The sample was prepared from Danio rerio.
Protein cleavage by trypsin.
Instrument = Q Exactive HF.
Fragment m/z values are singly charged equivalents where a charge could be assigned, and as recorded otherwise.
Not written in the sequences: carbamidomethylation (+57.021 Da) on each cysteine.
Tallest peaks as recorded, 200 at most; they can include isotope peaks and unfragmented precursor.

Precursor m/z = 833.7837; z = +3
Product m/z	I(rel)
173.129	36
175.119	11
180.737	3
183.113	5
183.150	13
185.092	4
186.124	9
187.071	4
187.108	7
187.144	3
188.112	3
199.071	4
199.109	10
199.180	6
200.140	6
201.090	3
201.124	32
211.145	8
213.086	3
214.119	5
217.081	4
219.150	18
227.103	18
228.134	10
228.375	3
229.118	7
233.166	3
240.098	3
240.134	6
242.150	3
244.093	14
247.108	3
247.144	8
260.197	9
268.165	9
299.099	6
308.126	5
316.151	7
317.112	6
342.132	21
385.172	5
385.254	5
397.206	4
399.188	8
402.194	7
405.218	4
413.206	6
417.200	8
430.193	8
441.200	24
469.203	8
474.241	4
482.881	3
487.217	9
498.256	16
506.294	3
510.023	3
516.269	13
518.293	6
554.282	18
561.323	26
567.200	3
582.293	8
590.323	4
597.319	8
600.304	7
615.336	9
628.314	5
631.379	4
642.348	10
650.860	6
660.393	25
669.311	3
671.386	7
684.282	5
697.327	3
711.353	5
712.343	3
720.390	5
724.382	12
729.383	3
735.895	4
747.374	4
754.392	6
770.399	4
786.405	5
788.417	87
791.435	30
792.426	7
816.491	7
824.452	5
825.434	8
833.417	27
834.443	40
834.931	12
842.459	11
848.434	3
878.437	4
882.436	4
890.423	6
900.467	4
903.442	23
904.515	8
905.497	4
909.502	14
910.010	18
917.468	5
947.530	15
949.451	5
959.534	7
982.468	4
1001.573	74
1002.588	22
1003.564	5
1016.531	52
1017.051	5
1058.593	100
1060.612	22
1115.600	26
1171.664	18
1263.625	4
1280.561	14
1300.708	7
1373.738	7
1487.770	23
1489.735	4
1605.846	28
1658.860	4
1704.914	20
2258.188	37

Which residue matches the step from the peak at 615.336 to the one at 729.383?
They sit 114.047 apart, and that matches asparagine (N) (residue mass 114.043).

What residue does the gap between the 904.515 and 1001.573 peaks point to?
That is a gap of 97.058, so it matches proline (P) (residue mass 97.053).

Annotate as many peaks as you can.
260.197: y_2 +LK
561.323: y_5 +TEA
660.393: y_6 +V
791.435: y_7 +M
904.515: y_8 +L
1001.573: y_9 +P
1058.593: y_10 +G
1171.664: y_11 +L
1373.738: y_13 +SD
1487.770: y_15 +GG
201.124: b_2 +SI
417.200: b_4 +TD
516.269: b_5 +V
615.336: b_6 +V
729.383: b_7 +N
842.459: b_8 +I
792.426: y_16-NH3++
183.113: b_2-H2O
399.188: b_4-H2O
498.256: b_5-H2O
597.319: b_6-H2O
824.452: b_8-H2O
825.434: b_8-NH3
173.129: a_2
228.134: internal-GIG
268.165: internal-LGP
316.151: internal-TDV
317.112: internal-GGSD

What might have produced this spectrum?
SITDVVNIGIGGSDLGPLMVTEALK
Conf.: high, 98%
Close rivals: n/a

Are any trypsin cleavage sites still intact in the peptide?
Missed sites: 0.

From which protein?
Glucose-6-phosphate isomerase (gpia, A0A8M1PDD1), residues 147 to 171.